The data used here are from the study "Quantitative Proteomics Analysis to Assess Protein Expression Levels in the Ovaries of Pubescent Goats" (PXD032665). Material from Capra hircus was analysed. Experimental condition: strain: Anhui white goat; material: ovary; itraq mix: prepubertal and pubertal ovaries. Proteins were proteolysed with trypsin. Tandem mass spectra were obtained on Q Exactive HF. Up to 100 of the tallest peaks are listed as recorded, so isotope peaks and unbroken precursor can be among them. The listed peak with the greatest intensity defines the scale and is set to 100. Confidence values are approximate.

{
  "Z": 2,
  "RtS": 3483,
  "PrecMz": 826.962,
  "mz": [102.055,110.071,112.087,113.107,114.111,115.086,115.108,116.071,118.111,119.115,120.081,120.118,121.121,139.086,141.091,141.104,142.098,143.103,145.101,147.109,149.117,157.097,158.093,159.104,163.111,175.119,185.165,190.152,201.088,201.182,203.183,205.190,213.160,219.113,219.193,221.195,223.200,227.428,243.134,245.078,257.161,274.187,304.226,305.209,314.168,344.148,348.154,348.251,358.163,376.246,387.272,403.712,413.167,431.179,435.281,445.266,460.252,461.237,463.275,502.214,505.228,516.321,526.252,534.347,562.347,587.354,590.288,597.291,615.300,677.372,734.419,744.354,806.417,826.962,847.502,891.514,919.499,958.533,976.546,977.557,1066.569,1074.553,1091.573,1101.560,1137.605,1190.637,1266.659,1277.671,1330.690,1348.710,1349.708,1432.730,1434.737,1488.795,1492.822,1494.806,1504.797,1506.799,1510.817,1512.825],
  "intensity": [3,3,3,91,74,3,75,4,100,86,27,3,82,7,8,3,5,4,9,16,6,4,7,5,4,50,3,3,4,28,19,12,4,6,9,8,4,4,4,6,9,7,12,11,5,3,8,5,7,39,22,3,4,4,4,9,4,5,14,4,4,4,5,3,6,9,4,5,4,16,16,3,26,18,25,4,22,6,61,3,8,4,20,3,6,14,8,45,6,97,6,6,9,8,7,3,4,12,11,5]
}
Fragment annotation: 175.119 y1, 274.187 y2, 387.272 y3, 516.321 y4, 587.354 y5, 734.419 y6, 847.502 y7, 976.546 y8, 1091.573 y9, 1190.637 y10, 1277.671 y11, 376.246 b1, 463.275 b2, 562.347 b3, 677.372 b4, 806.417 b5, 919.499 b6, 1066.569 b7, 1137.605 b8, 1266.659 b9, 158.093 y1-NH3, 257.161 y2-NH3, 958.533 y8-H2O, 1074.553 y9-NH3, 445.266 b2-H2O, 348.251 a1, 435.281 a2, 534.347 a3, 826.962 p++, 185.165 internal-IV-CO, 201.088 internal-AE, 213.160 internal-IV, 219.113 internal-FA, 243.134 internal-EL, 245.078 internal-DE, 314.168 internal-AEI, 348.154 internal-FAE, 358.163 internal-DEL, 431.179 internal-SVDE, 461.237 internal-ELFA, 505.228 internal-DELF, 102.055 imm E, 112.087 imm R-NH3, 305.209 tag ion, 113.107 reporter, 114.111 reporter, 115.108 reporter, 118.111 reporter, 119.115 reporter, 120.118 reporter, 121.121 reporter, 977.557 y8 M+1
Best candidate: [iTRAQ8plex]-ASVDELFAEIVR (confidence 99%)
Share of listed intensity explained: 72%
Measured neutral mass: 1651.909 Da